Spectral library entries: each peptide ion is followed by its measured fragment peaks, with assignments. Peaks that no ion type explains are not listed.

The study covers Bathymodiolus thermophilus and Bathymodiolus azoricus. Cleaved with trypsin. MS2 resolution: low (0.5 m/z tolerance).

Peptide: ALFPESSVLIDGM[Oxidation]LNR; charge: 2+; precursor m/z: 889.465
549.3:4% "y4"
606.5:19% "y5"
607.5:4% "y5 isotope"
627.4:3% "b6-H2O"
645.4:4% "b6"
714.9:10% "y13-H2O(2+)"
721.3:40% "y6"
722.4:8% "y6 isotope"
724.2:100% "y13(2+)"
797.4:22% "y14(2+)"
813.4:7% "b8-H2O"
814.5:3% "b8-H2O isotope"
831.4:16% "b8"
832.5:4% "b8 isotope"
834.5:26% "y7"
835.5:7% "y7 isotope"
926.4:4% "b9-H2O"
929.5:2% "y8-H2O"
944.4:11% "b9"
945.5:1% "b9 isotope"
947.4:36% "y8"
948.5:13% "y8 isotope"
1046.7:5% "y9"
1057.5:18% "b10"
1058.4:6% "b10 isotope"
1133.6:10% "y10"
1172.4:14% "b11"
1173.4:4% "b11 isotope"
1220.6:4% "y11"
1221.7:3% "y11 isotope"
1446.7:9% "y13"
1447.8:9% "y13 isotope"
1489.7:3% "b14"
1603.7:7% "b15"
1604.6:2% "b15 isotope"
Est. probability: 0.99

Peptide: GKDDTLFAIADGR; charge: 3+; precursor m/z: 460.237
175.1:24% "y1"
301.7:19% "y6(2+)"
347.3:53% "y3"
418.3:100% "y4"
424.9:45% "b8(2+)"
481.4:77% "b9(2+)"
516.8:44% "b10(2+)"
531.3:57% "y5"
630.3:22% "b6"
848.5:26% "b8"
Est. probability: 0.99